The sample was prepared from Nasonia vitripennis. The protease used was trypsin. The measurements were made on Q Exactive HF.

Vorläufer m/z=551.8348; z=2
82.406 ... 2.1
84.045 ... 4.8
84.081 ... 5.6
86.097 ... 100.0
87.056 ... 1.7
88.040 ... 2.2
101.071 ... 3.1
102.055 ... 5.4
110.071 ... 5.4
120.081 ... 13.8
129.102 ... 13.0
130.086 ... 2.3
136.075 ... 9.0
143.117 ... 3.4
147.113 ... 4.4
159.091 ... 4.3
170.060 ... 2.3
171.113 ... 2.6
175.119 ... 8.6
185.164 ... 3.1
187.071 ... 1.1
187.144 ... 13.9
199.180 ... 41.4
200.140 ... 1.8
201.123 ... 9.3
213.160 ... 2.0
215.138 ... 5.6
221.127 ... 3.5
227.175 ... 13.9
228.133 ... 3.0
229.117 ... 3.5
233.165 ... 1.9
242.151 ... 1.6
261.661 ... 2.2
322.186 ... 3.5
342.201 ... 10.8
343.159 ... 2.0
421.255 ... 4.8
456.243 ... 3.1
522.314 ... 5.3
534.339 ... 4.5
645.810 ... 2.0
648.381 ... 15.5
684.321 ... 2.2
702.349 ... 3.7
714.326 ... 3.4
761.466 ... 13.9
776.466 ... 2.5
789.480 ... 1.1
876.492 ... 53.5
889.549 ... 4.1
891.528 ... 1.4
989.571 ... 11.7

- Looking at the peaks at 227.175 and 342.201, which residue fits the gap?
  The gap is 115.026, which matches aspartate (D), residue mass 115.027.

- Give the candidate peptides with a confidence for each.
    ILDINLVFR (very high)

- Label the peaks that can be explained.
  imm(L/I) = 86.097; imm(N) = 87.056; imm(D) = 88.040; imm(F) = 120.081; y1 = 175.119; LV-CO internal = 185.164; a2 = 199.180; IN-CO internal = 200.140; LD-CO internal = 201.123; LV internal = 213.160; b2 = 227.175; IN internal = 228.133; LD internal = 229.117; y2 = 322.186; b3 = 342.201; DIN internal = 343.159; y3 = 421.255; LDIN internal = 456.243; y4 = 534.339; y5 = 648.381; y6 = 761.466; y7 = 876.492; y8 = 989.571

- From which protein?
  Tether containing UBX domain for GLUT4 (100113923, A0A7M7H6K3), residues 53 to 61.